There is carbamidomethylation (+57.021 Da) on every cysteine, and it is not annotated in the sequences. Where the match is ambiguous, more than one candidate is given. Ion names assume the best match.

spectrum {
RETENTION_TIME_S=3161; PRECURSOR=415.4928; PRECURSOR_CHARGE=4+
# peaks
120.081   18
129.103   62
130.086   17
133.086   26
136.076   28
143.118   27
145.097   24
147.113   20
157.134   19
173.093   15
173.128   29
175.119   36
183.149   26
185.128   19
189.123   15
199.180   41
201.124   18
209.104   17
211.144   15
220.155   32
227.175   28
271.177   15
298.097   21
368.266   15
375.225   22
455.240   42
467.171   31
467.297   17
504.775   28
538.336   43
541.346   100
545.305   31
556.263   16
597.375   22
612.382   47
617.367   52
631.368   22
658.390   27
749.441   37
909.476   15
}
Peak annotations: 175.119: y1; 541.346: y5; 271.177: y5++; 612.382: y6; 749.441: y7; 375.225: y7++; 909.476: y8; 455.240: y8++; 504.775: y9++; 467.297: b5; 538.336: b6; 120.081: b3-H2O++
Candidate: AGKPIALVCHAPGVLR
Match probability: 0.99
Modifications: only the fixed ones | Chemical formula: C74H127N23O18S | Monoisotopic mass: 1657.9450 Da | Backbone bonds with an ion: 8 of 15 | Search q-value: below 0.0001 | From protein: Type 1 glutamine amidotransferase domain-containing protein (F7D13_12620, A0ABX6EJ44) | Position in protein: 125-140

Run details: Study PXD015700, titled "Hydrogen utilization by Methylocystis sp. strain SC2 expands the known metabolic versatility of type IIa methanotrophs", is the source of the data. Species of origin: Methylocystis hydrogenophila. Recorded for this sample: strain: SC2; material: cells. Peptides were generated by digestion with trypsin. Mass spectrometer used: Q Exactive.